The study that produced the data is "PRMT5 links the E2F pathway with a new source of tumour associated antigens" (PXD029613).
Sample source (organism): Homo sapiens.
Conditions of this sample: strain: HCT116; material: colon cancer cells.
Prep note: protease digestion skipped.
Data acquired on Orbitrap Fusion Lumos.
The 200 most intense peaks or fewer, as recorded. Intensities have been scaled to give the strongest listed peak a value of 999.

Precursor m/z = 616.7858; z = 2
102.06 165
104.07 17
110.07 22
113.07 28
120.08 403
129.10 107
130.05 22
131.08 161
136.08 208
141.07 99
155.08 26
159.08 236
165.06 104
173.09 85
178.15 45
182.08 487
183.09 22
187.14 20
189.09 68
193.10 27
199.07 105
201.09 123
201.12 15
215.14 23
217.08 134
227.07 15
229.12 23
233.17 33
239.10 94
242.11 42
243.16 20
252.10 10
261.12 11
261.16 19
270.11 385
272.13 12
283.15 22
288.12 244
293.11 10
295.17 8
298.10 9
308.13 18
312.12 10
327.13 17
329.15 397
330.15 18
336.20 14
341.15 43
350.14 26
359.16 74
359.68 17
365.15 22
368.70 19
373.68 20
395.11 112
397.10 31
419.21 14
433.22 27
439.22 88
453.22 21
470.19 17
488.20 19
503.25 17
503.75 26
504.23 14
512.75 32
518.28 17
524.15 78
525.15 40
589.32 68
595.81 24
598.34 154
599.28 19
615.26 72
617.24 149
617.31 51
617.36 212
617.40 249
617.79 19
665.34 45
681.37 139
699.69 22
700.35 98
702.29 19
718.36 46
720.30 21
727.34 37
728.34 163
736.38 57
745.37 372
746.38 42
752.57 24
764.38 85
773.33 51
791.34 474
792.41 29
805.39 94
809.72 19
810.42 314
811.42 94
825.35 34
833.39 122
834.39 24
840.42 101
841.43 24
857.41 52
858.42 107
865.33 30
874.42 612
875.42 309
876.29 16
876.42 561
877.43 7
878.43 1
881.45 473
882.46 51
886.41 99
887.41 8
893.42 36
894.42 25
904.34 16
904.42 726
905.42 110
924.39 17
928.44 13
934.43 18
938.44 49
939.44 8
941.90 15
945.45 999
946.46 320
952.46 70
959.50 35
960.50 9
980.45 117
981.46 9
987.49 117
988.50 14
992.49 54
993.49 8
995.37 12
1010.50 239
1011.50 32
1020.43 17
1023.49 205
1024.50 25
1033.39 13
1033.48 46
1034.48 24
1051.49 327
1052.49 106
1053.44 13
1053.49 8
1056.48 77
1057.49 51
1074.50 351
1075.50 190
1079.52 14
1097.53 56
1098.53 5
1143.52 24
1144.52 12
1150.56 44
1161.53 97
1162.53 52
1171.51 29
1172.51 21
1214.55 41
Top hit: ASEAEM(+15.99)RLFY, probability 0.99
PTMs: oxidation on M6
Chemical formula: C54H81N13O18S
Theoretical neutral mass: 1231.5543 Da
Error: +2.2 ppm
Bonds covered: 9 of 9
Protein's organism: Homo sapiens
Assigned peaks:
| m/z | ion |
|---|---|
| 182.08 | y_1 |
| 329.15 | y_2 |
| 598.34 | y_4 |
| 745.37 | y_5 |
| 874.42 | y_6 |
| 945.45 | y_7 |
| 1074.50 | y_8 |
| 1161.53 | y_9 |
| 159.08 | b_2 |
| 288.12 | b_3 |
| 359.16 | b_4 |
| 488.20 | b_5 |
| 791.34 | b_7 |
| 904.42 | b_8 |
| 1051.49 | b_9 |
| 681.37 | y_5-CH4SO |
| 728.34 | y_5-NH3 |
| 810.42 | y_6-CH4SO |
| 881.45 | y_7-CH4SO |
| 1010.50 | y_8-CH4SO |
| 1056.48 | y_8-H2O |
| 1097.53 | y_9-CH4SO |
| 1143.52 | y_9-H2O |
| 141.07 | b_2-H2O |
| 270.11 | b_3-H2O |
| 341.15 | b_4-H2O |
| 470.19 | b_5-H2O |
| 727.34 | b_7-CH4SO |
| 773.33 | b_7-H2O |
| 840.42 | b_8-CH4SO |
| 886.41 | b_8-H2O |
| 987.49 | b_9-CH4SO |
| 1033.48 | b_9-H2O |
| 131.08 | a_2 |
| 1023.49 | a_9 |
| 173.09 | int. EA-CO |
| 189.09 | int. SE-CO |
| 199.07 | int. SE-H2O |
| 201.09 | int. EA |
| 217.08 | int. SE |
| 233.17 | int. LF-CO |
| 261.16 | int. LF |
| 504.23 | int. AEM(+15.99)R |
| 102.06 | imm(E) |
| 120.08 | imm(F) |
| 136.08 | imm(Y) |
| 183.09 | y_1 13C |
| 330.15 | y_2 13C |
| 746.38 | y_5 13C |
| 811.42 | y_6-CH4SO 13C |
| 841.43 | b_8-CH4SO 13C |
| 875.42 | y_6 13C |
| 882.46 | y_7-CH4SO 13C |
| 887.41 | b_8-H2O 13C |
| 905.42 | b_8 13C |
| 946.46 | y_7 13C |
| 988.50 | b_9-CH4SO 13C |
| 1011.50 | y_8-CH4SO 13C |
| 1024.50 | a_9 13C |
| 1034.48 | b_9-H2O 13C |
| 1052.49 | b_9 13C |
| 1053.49 | b_9 13C2 |
| 1057.49 | y_8-H2O 13C |
| 1075.50 | y_8 13C |
| 1098.53 | y_9-CH4SO 13C |
| 1144.52 | y_9-H2O 13C |
| 1162.53 | y_9 13C |